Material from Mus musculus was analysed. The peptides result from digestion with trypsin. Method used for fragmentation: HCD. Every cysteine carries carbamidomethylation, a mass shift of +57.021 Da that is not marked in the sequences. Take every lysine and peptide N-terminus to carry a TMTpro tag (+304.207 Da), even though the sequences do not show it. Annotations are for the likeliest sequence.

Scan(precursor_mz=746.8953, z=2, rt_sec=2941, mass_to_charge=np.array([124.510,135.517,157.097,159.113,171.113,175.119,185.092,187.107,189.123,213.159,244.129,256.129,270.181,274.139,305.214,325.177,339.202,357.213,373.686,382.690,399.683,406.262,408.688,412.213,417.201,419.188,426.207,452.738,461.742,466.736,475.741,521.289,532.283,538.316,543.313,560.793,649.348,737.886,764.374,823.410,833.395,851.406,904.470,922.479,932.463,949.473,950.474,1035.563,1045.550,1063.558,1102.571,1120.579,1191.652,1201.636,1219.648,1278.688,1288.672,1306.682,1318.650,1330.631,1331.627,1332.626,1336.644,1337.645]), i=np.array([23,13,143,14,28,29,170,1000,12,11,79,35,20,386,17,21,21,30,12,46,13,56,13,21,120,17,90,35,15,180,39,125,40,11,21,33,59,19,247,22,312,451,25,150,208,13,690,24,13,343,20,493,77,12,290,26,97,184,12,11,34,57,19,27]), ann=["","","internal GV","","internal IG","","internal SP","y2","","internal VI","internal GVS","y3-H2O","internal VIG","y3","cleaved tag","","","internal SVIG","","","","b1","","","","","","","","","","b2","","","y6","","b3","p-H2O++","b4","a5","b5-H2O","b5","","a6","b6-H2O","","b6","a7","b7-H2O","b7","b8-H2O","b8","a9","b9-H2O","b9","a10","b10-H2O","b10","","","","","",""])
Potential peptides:
* TDQDSVIGVSPA - confident, 99%
Formula: C57[13C]7H106N14[15N]2O24
Monoisotopic mass: 1491.7741 Da
Explained intensity: 85%
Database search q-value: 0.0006
Protein match: MAP kinase-activating death domain protein (Madd, Q80U28)
Residues: 1173-1184
Protein's organism: Mus musculus
Measured neutral mass: 1491.776 Da
Order taken from the database: P11-A12